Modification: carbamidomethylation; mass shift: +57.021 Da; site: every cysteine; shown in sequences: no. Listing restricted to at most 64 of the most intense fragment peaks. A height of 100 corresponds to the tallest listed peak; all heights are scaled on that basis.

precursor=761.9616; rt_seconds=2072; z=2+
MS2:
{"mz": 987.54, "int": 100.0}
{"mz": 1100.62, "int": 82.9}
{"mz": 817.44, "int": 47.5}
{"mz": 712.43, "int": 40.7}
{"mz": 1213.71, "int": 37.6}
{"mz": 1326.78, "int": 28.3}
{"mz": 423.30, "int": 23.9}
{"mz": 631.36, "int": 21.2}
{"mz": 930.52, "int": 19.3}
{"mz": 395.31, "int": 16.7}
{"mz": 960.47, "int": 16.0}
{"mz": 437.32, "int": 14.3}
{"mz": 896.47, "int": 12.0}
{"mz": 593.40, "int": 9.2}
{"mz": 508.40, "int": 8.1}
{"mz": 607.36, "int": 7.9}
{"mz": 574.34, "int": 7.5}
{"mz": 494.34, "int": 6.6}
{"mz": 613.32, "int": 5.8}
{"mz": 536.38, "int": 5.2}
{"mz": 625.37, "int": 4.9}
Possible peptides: {"VPLILGIWGGKGQGK": "secure"}
Modifications: none
Calculated mass: 1521.9031 Da
Explained intensity: 85%
Bond coverage: 9 of 14
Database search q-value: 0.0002
Residues the ladder does not order: G10-K15
Ion assignments:
  574.34 y6
  631.36 y7
  817.44 y8
  930.52 y9
  987.54 y10
  1100.62 y11
  1213.71 y12
  607.36 y12(2+)
  1326.78 y13
  712.43 y14(2+)
  423.30 b4
  536.38 b5
  593.40 b6
  494.34 internal PLILG

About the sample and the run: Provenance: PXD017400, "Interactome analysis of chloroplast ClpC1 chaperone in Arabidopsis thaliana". Sample from Arabidopsis thaliana. Sample details: material: rosette leaf, StrepTactin affinity eluate. Digestion protease: trypsin. Acquired on Q Exactive.